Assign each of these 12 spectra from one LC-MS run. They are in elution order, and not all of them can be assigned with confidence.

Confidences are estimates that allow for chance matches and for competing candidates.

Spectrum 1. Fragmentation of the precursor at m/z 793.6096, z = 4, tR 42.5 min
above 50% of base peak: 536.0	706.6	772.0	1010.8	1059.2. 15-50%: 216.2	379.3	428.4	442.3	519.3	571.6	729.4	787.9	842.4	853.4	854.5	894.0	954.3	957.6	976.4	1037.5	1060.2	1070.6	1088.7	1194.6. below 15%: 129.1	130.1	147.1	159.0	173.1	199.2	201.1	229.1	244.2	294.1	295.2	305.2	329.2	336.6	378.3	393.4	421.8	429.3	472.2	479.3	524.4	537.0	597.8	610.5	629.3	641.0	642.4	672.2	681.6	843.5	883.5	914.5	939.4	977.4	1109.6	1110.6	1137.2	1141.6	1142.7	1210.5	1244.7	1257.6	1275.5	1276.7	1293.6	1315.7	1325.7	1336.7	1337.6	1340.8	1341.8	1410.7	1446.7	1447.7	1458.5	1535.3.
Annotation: 147.1 y1+, 305.2 y3+, 442.3 y4+, 642.4 y6+, 729.4 y7+, 842.4 y8+, 421.8 y8++, 1070.6 y10+, 536.0 y10++, 1141.6 y11+, 571.6 y11++, 1010.8 y20++, 1059.2 y21++, 706.6 y21+++, 1109.6 y22++, 1293.6 y26++, 883.5 b8+, 954.3 b9+, 1336.7 b13+, 129.1 y1-H2O+, 201.1 y2-NH3+, 524.4 y5-NH3+, 393.4 b8-H3PO4++, 957.6 b10-H3PO4+, 1037.5 b10-H2O+, 479.3 b10-H3PO4++, 294.1 a3+, 672.2 b7-H3PO4+ or y13++, 854.5 y17++ or b17-H2O++, 843.5 y8+ isotope, 1142.7 y11+ isotope
Match: SPHS[Phospho]PSPIATPPSQSSSCSDAPMLSTVHSAK
Posterior probability: 0.50
Alternative assignments: S[Phospho]PHSPSPIATPPSQSSSCSDAPMLSTVHSAK (confidence 0.25); SPHSPS[Phospho]PIATPPSQSSSCSDAPMLSTVHSAK (confidence 0.20)

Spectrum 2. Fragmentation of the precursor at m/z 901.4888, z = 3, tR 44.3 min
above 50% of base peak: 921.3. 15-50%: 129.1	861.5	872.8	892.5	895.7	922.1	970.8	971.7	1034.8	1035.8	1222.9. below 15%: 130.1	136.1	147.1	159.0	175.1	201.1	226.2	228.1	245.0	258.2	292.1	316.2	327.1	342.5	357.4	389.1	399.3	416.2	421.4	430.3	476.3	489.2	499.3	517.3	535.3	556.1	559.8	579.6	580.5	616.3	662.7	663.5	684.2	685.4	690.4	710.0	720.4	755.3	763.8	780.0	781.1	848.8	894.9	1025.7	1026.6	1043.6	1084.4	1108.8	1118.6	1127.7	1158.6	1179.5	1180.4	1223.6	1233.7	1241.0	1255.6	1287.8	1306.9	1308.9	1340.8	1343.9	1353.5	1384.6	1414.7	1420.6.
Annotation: 175.1 y1+, 1158.6 y9+, 872.8 y15++, 921.3 y16++, 970.8 y17++, 1034.8 y18++, 1084.4 y19++, 1127.7 y20++, 1222.9 y22++, 848.8 y23+++, 159.0 b2+, 258.2 b3+, 535.3 b6+, 861.5 b9+, 1025.7 y18-H2O++, 327.1 b4-H2O+, 430.3 b5-H2O+, 517.3 b6-H2O+
Match: SAVSCSVKVPASNPTDITFLKPQRR with an M+1 precursor
Posterior probability: 0.98

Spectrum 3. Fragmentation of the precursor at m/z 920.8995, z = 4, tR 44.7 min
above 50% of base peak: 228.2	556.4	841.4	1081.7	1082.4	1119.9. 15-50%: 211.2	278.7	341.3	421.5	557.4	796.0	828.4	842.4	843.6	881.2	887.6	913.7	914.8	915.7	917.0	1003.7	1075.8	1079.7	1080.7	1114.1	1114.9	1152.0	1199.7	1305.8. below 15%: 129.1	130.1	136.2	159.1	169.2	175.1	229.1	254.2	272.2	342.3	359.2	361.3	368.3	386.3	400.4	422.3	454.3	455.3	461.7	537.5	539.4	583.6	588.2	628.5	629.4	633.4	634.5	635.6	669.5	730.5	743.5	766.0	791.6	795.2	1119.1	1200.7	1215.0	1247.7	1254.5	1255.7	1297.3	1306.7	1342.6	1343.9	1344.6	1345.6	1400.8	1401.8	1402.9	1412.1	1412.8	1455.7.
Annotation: 175.1 y1+, 556.4 y5+, 278.7 y5++, 454.3 y8++, 583.6 y10++, 766.0 y13++, 881.2 y15++, 796.0 y20+++, 828.4 y21+++, 1114.1 y29+++, 228.2 b2+, 341.3 b3+, 537.5 b5+, 1199.7 b11+, 1119.9 b20++, 539.4 y5-NH3+, 211.2 b2-NH3+, 743.5 b7-H2O+, 887.6 b16-H2O++, 1075.8 b19++ or y28-H2O+++, 1081.7 y29-H3PO4+++ or y28+++, 1152.0 b21-H3PO4++ or y30+++, 1305.8 y23-H3PO4++ or y22++, 136.2 imm Y, 557.4 y5+ isotope, 1200.7 b11+ isotope
Match: VQIPVSHPDPEPVS[Phospho]DNEDDSYDEEVHDPRAGR
Posterior probability: 0.55
Alternative assignments: VQIPVSHPDPEPVSDNEDDSY[Phospho]DEEVHDPRAGR (confidence 0.30); VQIPVS[Phospho]HPDPEPVSDNEDDSYDEEVHDPRAGR (confidence 0.10)

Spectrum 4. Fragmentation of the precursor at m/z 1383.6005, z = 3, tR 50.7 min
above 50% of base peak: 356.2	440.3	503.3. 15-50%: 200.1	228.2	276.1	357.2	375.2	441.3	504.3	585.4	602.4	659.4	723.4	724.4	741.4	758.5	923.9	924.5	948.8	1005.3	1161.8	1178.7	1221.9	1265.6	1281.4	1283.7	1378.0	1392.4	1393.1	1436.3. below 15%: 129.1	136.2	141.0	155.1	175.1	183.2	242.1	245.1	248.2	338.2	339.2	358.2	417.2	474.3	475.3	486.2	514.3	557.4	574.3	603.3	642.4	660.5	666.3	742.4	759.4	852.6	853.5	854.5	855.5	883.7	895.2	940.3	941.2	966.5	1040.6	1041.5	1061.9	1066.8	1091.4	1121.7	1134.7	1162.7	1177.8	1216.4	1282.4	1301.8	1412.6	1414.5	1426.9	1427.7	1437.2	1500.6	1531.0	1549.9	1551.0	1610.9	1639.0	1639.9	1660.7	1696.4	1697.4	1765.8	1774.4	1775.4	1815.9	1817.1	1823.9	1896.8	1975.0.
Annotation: 175.1 y1+, 440.3 y4+, 666.3 y6+, 723.4 y7+, 852.6 y8+, 966.5 y9+, 1283.7 y12+, 1412.6 y13+, 1765.8 y16+, 1091.4 y20++, 1178.7 y22++, 1392.4 y26++, 1436.3 y27++, 1500.6 y28++, 1610.9 y30++, 1696.4 y32++, 1774.4 y34++, 1823.9 y35++, 1216.4 y35+++, 228.2 b2+, 356.2 b3+, 503.3 b4+, 602.4 b5+, 659.4 b6+, 758.5 b7+, 338.2 b3-H2O+, 339.2 b3-NH3+, 486.2 b4-NH3+, 585.4 b5-NH3+, 741.4 b7-NH3+, 854.5 b8-H2O+, 200.1 a2+, 475.3 a4+, 574.3 a5+, 642.4 b6-NH3+ or y12++, 941.2 y17++ or b18++, 1265.6 y12-H2O+ or y36+++, 136.2 imm Y, 357.2 b3+ isotope, 441.3 y4+ isotope, 504.3 b4+ isotope, 603.3 b5+ isotope, 660.5 b6+ isotope, 724.4 y7+ isotope, 759.4 b7+ isotope, 853.5 y8+ isotope
Match: NLQFVGVNGGYESPSEDSSTAEN[Deamidated]SEHESTENEGPEPPAR
Posterior probability: 0.70

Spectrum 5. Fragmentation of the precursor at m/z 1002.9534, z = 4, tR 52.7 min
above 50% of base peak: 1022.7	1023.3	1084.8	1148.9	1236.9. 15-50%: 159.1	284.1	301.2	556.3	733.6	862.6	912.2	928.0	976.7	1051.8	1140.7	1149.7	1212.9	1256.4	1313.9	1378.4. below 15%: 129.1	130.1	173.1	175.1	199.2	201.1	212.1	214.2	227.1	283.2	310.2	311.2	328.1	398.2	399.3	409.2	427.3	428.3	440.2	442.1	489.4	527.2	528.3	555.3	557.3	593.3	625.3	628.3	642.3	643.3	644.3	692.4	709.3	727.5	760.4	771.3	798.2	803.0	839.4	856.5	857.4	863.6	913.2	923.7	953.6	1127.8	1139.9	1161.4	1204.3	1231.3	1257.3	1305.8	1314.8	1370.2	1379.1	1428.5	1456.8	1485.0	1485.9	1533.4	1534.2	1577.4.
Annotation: 175.1 y1+, 733.6 y12++, 798.2 y13++, 862.6 y14++, 976.7 y16++, 1084.8 y18++, 1148.9 y19++, 1212.9 y20++, 1256.4 y21++, 1313.9 y22++, 1378.4 y23++, 1485.0 y26++, 1533.4 y27++, 1022.7 y27+++, 1051.8 y28+++, 1161.4 y31+++, 1236.9 y33+++, 301.2 b2+, 398.2 b3+, 527.2 b4+, 628.3 b5+, 727.5 b6+, 856.5 b7+, 283.2 b2-H2O+, 284.1 b2-NH3+, 709.3 b6-H2O+, 839.4 b7-NH3+, 1023.3 b9-NH3+, 912.2 y15++ or b17-H2O++, 1204.3 y32+++ or y20-NH3++, 159.1 imm W
Match: WNPETVESPGGVEDSQQCLEVEEGPEREQHQESLR with an M+1 precursor
Posterior probability: 0.25
Alternative assignments: WNPETVESPGGVEDSQQ[Deamidated]CLEVEEGPEREQHQESLR (confidence 0.15); WNPETVESPGGVEDSQQCLEVEEGPEREQHQ[Deamidated]ESLR (confidence 0.15); WNPETVESPGGVEDSQQCLEVEEGPEREQ[Deamidated]HQESLR (confidence 0.15)

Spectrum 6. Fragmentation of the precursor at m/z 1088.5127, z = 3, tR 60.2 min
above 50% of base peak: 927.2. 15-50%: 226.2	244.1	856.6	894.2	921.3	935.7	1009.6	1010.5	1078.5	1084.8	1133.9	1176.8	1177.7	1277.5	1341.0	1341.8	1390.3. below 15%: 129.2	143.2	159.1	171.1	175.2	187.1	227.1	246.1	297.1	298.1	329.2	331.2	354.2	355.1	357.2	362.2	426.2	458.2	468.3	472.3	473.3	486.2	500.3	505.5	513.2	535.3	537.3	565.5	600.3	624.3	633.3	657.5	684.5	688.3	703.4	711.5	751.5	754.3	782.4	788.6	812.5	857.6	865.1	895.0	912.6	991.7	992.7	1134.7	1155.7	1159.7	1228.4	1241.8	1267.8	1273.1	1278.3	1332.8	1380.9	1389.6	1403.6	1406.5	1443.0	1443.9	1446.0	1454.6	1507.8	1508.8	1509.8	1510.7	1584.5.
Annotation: 175.2 y1+, 246.1 y2+, 472.3 y4+, 600.3 y5+, 912.6 y8+, 1009.6 y9+, 505.5 y9++, 657.5 y11++, 751.5 y13++, 856.6 y15++, 935.7 y17++, 1133.9 y21++, 1241.8 y23++, 1277.5 y24++, 1389.6 y26++, 927.2 y26+++, 187.1 b2+, 244.1 b3+, 486.2 b5+, 782.4 b8+, 1332.8 b26++, 1403.6 y13-H3PO4+, 1228.4 y24-H3PO4++, 1380.9 y26-H2O++, 226.2 b3-H2O+, 468.3 b5-H2O+, 159.1 a2+, 329.2 a4+, 458.2 a5+, 1078.5 y10-H3PO4+ or b11-NH3+, 1084.8 y21-H3PO4++ or y20++, 1341.0 y26-H3PO4++ or y25++, 473.3 y4+ isotope, 1010.5 y9+ isotope
Match: GEGLEPQAESPSVLGTPISTHS[Phospho]PPSQQPEAR
Posterior probability: 0.95

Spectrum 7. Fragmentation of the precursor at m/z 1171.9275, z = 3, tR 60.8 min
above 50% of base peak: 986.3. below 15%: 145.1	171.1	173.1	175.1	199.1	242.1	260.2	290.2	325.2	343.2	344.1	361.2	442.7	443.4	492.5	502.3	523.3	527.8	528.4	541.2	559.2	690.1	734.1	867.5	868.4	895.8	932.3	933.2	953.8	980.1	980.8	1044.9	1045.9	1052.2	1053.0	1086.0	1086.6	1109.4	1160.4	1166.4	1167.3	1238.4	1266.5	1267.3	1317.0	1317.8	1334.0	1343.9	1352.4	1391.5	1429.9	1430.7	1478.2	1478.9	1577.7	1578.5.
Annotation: 175.1 y1+, 290.2 y2+, 690.1 y12++, 1044.9 y19++, 1317.0 y25++, 953.8 y27+++, 986.3 y28+++, 1052.2 y30+++, 173.1 b2+, 1045.9 y30-H2O+++, 242.1 b3-H2O+, 343.2 b4-H2O+, 145.1 a2+
Match: TASTPTPPQTGGSLEPQPN[Deamidated]GESPQVAVIIRPDDR
Posterior probability: 0.40
Alternative assignments: TASTPTPPQTGGSLEPQPNGESPQ[Deamidated]VAVIIRPDDR (confidence 0.30); TASTPTPPQTGGSLEPQPNGESPQVAVIIRPDDR with an M+1 precursor (confidence 0.10); TASTPTPPQTGGSLEPQ[Deamidated]PNGESPQVAVIIRPDDR (confidence 0.05)

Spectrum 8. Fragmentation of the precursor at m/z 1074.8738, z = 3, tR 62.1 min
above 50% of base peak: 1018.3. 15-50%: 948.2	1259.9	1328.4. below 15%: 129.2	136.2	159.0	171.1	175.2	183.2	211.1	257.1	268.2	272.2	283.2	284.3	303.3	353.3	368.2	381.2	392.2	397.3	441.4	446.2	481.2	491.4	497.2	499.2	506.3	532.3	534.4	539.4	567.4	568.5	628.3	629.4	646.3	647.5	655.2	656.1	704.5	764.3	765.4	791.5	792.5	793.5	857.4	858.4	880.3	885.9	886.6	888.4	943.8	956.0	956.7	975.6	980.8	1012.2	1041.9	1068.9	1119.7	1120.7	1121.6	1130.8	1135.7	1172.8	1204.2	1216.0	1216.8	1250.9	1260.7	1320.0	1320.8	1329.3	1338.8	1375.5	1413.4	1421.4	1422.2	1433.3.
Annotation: 303.3 y2+, 1172.8 y21++, 1259.9 y23++, 1421.4 y25++, 948.2 y25+++, 1041.9 y28+++, 268.2 b3+, 381.2 b4+, 567.4 b5+, 704.5 b6+, 791.5 b7+, 975.6 b18++, 129.2 y1-H2O+, 1328.4 y24++ or b25-H2O++, 1068.9 parent-H2O+++
Match: VAPLWHSSSEVLSLADRTLETEGHGMDRK with an M+1 precursor
Posterior probability: 0.90

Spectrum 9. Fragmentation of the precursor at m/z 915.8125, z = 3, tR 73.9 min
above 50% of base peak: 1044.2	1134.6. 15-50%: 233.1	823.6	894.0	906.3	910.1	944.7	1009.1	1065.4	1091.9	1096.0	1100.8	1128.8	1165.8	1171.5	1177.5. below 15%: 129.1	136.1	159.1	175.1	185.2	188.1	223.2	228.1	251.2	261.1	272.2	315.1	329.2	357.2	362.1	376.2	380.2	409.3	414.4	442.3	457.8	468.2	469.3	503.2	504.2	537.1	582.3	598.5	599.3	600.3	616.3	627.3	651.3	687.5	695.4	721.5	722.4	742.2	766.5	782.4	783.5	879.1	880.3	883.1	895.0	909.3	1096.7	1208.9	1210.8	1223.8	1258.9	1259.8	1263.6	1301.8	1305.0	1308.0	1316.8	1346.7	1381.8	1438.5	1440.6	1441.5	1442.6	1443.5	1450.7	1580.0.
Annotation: 175.1 y1+, 272.2 y2+, 409.3 y3+, 695.4 y6+, 782.4 y7+, 1223.8 y11+, 1381.8 y13+, 742.2 y14++, 823.6 y15++, 880.3 y16++, 944.7 y17++, 1065.4 y19++, 1100.8 y20++, 1208.9 y22++, 228.1 b2+, 329.2 b3+, 616.3 b6+, 136.1 imm Y
Match: LNTSEALQELYTGTISQISSAKHPR with an M+1 precursor
Posterior probability: 0.65
Alternative assignments: LNTSEALQ[Deamidated]ELYTGTISQISSAKHPR (confidence 0.20)

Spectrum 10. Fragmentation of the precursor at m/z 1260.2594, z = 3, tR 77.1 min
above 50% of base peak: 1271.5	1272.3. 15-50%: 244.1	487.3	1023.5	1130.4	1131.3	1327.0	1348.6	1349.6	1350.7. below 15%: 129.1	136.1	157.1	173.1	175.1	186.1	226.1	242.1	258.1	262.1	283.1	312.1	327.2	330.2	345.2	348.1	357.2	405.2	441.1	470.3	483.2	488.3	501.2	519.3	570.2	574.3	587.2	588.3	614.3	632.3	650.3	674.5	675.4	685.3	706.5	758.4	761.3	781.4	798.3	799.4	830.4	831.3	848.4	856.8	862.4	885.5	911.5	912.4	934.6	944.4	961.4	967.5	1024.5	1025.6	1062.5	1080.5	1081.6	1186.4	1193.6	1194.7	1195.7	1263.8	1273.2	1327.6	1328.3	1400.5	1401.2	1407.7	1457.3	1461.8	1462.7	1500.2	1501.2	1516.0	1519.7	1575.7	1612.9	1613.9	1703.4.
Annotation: 487.3 y4+, 781.4 y6+, 1024.5 y8+, 1349.6 y11+, 1575.7 y13+, 1130.4 y19++, 1194.7 y20++, 1271.5 y22++, 1400.5 y24++, 1500.2 y26++, 262.1 b3+, 519.3 b6+, 1263.8 b24++, 470.3 y4-NH3+, 244.1 b3-H2O+, 357.2 b4-H2O+, 501.2 b6-H2O+, 761.3 b8-H2O+, 961.4 b10-H2O+, 1080.5 a11+, 175.1 b2+ or y1+, 650.3 y5+ or b7+, 1327.0 y23-H2O++ or y23-NH3++, 136.1 imm Y, 488.3 y4+ isotope, 1025.6 y8+ isotope, 1350.7 y11+ isotope
Match: SSSIGSMESLEQPGQPTYEGHLLPIDQN[Deamidated]MYPSQR with an M+1 precursor
Posterior probability: 0.70
Alternative assignments: SSSIGSMESLEQPGQPTYEGHLLPIDQ[Deamidated]NMYPSQR with an M+1 precursor (confidence 0.15)

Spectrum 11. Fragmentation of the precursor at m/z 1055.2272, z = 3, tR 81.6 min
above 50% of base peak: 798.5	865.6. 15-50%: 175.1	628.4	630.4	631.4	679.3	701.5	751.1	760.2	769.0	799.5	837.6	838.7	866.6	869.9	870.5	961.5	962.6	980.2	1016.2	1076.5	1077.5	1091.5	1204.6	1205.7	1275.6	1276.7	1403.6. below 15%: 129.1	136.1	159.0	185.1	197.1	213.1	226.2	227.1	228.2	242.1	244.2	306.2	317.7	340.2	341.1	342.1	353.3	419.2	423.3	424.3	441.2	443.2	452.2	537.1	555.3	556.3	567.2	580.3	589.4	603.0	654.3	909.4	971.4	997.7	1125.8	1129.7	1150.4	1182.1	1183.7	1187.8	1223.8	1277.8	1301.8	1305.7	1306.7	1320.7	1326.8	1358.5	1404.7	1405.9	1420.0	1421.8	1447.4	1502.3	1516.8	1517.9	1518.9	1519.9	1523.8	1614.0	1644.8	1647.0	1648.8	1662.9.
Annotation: 175.1 y1+, 306.2 y2+, 419.2 y3+, 630.4 y5+, 701.5 y6+, 798.5 y7+, 961.5 y8+, 1076.5 y9+, 1204.6 y10+, 1275.6 y11+, 1403.6 y12+, 1516.8 y13+, 1644.8 y14+, 353.3 b3+, 452.2 b4+, 580.3 b6+, 679.3 b7+, 340.2 b7++, 865.6 b9+, 1091.5 b11+, 1305.7 b13+, 1420.0 b14+, 760.2 b15++, 1647.0 b16+, 1187.8 b12-NH3+, 751.1 b15-H2O++, 1306.7 b25-H2O++, 129.1 a1+, 226.2 a2+, 837.6 a9+, 603.0 b12++ or y10++, 980.2 b19++ or y17++, 136.1 imm Y, 631.4 y5+ isotope, 799.5 y7+ isotope, 866.6 b9+ isotope, 1077.5 y9+ isotope, 1205.7 y10+ isotope, 1276.7 y11+ isotope, 1404.7 y12+ isotope
Match: RPVVGAVSVPELTNVQLQAQDYPAPNIMR with an M+1 precursor
Posterior probability: 0.65
Alternative assignments: RPVVGAVSVPELTNVQLQAQ[Deamidated]DYPAPNIMR (confidence 0.15); RPVVGAVSVPELTNVQLQ[Deamidated]AQDYPAPNIMR (confidence 0.05)

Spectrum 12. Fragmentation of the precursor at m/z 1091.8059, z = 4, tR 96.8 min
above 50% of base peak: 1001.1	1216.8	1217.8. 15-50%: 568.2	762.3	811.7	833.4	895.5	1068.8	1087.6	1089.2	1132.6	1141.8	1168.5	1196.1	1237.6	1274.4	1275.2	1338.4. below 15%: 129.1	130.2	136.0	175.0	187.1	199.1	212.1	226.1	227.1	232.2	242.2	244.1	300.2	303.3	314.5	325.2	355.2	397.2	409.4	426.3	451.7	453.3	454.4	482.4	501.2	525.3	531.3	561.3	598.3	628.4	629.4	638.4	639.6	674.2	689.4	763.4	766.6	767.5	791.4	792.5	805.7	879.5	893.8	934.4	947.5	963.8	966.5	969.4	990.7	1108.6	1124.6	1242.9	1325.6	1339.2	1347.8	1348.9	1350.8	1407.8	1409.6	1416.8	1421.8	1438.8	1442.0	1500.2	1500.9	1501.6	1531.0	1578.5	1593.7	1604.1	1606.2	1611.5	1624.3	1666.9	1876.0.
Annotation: 175.0 y1+, 303.3 y2+, 1068.8 y17++, 1132.6 y18++, 1168.5 y19++, 1216.8 y20++, 811.7 y20+++, 1274.4 y21++, 1338.4 y22++, 1500.2 y25++, 1242.9 y31+++, 242.2 b2+, 355.2 b3+, 525.3 b5+, 638.4 b6+, 766.6 b7+, 895.5 b8+, 966.5 b17++, 1438.8 b26++, 990.7 b9-H2O+, 1347.8 b12-NH3+, 136.0 imm Y
Match: QILLGIQELLNEPNIQDPAQAEAYTIYCQNRVEYEKR with an M+1 precursor
Posterior probability: 0.50
Alternative assignments: QILLGIQELLNEPNIQDPAQAEAYTIYCQN[Deamidated]RVEYEKR (confidence 0.15); QILLGIQELLNEPNIQDPAQAEAYTIYCQ[Deamidated]NRVEYEKR (confidence 0.15)

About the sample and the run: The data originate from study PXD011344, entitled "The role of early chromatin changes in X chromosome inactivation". organism=Mus musculus. Sample conditions: strain: TX1072 female embryonic stem cell line or derived clone; material: embryonic stem cell nuclear extract; extract: anti-FLAG immunoprecipitation, on-bead digest. Peptides were produced with trypsin as the protease. Tandem mass spectra were obtained on Orbitrap Fusion by means of HCD fragmentation. Fragment tolerance: 0.5 m/z.